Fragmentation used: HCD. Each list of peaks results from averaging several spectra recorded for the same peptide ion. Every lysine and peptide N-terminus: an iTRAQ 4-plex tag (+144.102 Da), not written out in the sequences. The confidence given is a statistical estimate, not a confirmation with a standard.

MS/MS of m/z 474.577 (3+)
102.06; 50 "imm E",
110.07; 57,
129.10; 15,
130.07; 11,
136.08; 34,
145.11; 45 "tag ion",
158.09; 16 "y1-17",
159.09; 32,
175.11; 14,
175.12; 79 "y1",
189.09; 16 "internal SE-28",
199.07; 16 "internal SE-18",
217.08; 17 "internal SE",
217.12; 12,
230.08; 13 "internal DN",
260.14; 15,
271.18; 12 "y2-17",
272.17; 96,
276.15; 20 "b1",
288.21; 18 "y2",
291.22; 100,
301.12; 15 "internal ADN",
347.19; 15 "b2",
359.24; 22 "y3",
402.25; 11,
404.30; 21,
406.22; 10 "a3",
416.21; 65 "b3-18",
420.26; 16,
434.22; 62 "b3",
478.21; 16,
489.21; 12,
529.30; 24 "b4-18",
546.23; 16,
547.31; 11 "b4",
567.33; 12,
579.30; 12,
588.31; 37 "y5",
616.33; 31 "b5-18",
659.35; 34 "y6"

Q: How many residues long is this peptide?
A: Number of residues: 12.

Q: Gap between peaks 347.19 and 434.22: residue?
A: Observed 87.03, residue mass 87.03, matched to serine (S).

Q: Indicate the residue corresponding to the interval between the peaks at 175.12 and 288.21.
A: It works out to 113.09, which fits leucine or isoleucine (L/I) (residue mass 113.08).

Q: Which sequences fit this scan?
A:
- MASISEADNAIR (prob. 99%)

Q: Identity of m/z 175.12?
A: The signal at m/z 175.12 is annotated y1: the last residue (R), charge 1+.